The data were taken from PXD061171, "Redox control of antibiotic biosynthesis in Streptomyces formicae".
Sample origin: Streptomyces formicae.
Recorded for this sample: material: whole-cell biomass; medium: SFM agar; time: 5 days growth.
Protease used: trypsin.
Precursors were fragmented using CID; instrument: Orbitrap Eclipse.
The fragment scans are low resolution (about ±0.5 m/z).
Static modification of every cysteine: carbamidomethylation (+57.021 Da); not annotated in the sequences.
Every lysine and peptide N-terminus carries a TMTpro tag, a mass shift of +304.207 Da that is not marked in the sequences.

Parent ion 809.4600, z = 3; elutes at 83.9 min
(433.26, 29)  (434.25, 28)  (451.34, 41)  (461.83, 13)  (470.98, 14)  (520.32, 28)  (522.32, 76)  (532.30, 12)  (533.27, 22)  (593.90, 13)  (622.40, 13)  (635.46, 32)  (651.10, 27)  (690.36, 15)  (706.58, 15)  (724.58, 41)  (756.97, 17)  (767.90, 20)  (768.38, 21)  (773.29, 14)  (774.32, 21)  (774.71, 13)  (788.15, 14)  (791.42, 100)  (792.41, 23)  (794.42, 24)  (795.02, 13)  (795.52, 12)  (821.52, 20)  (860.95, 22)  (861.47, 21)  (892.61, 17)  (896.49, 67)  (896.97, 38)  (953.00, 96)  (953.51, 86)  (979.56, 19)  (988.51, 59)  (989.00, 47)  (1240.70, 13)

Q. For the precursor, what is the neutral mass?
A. The expression (m/z − 1.00728) × 3 evaluates to 2425.358 Da.

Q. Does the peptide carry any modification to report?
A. The answer is no.

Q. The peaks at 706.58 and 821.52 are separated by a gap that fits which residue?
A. With a residue mass of 115.03, aspartate (D) matches the gap of 114.94.

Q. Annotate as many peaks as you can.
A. 451.34 y1+, 522.32 y2+, 635.46 y3+, 706.58 y4+, 821.52 y5+, 892.61 y6+, 979.56 y7+, 1240.70 y10+, 470.98 b7++, 520.32 b8++, 593.90 b9++, 622.40 b10++, 651.10 b11++, 724.58 b12++, 768.38 b13++, 860.95 b15++, 896.49 b16++, 953.00 b17++, 988.51 b18++, 433.26 y1-H2O+, 794.42 b14-H2O++

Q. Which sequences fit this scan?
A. IGAAHSVVFGGFSADAIAK
Confidence: 0.99
Next best: none in contention